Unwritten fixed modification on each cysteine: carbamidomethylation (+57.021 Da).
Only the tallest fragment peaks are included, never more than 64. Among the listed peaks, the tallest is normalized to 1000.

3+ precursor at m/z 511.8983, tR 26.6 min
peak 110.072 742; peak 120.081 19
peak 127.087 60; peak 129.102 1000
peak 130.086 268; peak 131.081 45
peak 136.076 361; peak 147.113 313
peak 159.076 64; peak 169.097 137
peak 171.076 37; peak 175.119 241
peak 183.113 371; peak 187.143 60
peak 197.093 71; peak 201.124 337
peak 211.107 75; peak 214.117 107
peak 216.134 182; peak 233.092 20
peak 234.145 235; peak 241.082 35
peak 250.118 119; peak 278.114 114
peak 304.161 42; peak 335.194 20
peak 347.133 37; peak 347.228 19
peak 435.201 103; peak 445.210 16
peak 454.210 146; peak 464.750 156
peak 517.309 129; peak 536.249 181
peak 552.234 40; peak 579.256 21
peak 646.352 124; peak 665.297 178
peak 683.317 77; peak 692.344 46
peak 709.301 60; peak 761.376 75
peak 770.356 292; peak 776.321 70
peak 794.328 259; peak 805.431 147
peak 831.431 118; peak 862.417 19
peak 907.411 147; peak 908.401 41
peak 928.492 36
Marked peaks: imm H at 110.072, y1-H2O at 129.102, y1-NH3 at 130.086, imm Y at 136.076, y1 at 147.113, b2-NH3 at 197.093, b2 at 214.117, y2-H2O at 216.134, y2 at 234.145, internal NY-CO at 250.118, internal NY at 278.114, y3 at 335.194, y9-H2O++ at 445.210, y9++ at 454.210, y11++ at 579.256, y7 at 683.317, y13-NH3++ at 709.301, y8 at 770.356, y9 at 907.411
Peptide call: VNYSYHSSSSSTSK
Conf.: high
Modifications: none; Mass error: -0.8 ppm; Matched intensity: 56%; Bonds covered: 8 of 13; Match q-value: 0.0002

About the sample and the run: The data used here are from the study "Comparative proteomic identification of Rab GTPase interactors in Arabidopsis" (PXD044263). The biological material was derived from Arabidopsis thaliana. Conditions of this sample: strain: Col-0; material: roots; treatment: naphthyl acetic acid; dose: 5 µM; time: 3 days after treatment (17 days growth); medium: 0.3x Murashige and Skoog, 1% sucrose, liquid; extract: anti-GFP co-immunoprecipitation of crosslinked microsomes. The protease here was trypsin. Data were collected on Q Exactive.